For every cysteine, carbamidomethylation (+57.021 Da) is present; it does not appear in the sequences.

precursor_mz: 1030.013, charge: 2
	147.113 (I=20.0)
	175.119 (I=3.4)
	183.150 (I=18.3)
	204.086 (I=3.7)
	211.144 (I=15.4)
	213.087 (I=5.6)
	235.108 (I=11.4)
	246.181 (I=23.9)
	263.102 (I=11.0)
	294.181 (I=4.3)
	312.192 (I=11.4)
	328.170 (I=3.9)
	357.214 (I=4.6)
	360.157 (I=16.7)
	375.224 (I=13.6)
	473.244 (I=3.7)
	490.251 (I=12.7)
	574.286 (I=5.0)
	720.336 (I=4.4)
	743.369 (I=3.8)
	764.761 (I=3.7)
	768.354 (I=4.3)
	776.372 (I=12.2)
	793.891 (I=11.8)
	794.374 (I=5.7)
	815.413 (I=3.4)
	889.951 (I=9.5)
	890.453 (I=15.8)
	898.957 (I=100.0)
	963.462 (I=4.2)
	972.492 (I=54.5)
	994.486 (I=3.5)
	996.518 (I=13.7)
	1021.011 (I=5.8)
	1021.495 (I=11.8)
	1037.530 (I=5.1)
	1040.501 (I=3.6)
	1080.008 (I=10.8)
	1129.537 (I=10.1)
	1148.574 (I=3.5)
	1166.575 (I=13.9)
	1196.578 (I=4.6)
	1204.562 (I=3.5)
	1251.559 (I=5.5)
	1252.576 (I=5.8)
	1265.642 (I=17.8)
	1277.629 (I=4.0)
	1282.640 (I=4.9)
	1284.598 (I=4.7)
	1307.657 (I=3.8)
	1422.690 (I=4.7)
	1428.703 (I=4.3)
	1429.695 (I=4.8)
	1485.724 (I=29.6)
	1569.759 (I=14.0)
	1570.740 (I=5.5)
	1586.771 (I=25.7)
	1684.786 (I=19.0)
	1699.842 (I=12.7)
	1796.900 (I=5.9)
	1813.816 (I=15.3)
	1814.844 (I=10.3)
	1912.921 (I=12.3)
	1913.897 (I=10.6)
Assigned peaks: {"147.113": "y1", "246.181": "y2", "375.224": "y3", "490.251": "y4", "1037.530": "y8", "1166.575": "y9", "1265.642": "y10", "1428.703": "y11", "1485.724": "y12", "743.369": "y12^2+", "1586.771": "y13", "793.891": "y13^2+", "1699.842": "y14", "1796.900": "y15", "898.957": "y15^2+", "972.492": "y16^2+", "263.102": "b2", "360.157": "b3", "473.244": "b4", "574.286": "b5", "794.374": "b7", "1569.759": "b13", "1684.786": "b14", "1813.816": "b15", "1912.921": "b16", "357.214": "y3-18", "1148.574": "y9-18", "889.951": "y15-18^2+", "890.453": "y15-17^2+", "776.372": "b7-18", "235.108": "a2", "1021.011": "prec-18^2+", "1021.495": "prec-17^2+", "183.150": "internal PL-28", "211.144": "internal PL", "294.181": "internal PLT-18", "312.192": "internal PLT", "1429.695": "y11 isotope"}
Candidate peptides:
1. DFPLTGYVELRYDDEVK, probability 90%
Calculated mass: 2057.9946 Da; Matched intensity: 80%; Taxon: Mus musculus; Order not fixed by the main ion series: L10-D13

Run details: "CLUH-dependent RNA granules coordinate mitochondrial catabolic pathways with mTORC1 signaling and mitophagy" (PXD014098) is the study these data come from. Material from Mus musculus was analysed. Recorded for this sample: material: primary hepatocytes; genotype: liver-specific Cluh knockout. The peptides come from proteins digested with trypsin. Recorded with HCD fragmentation (instrument: Q Exactive).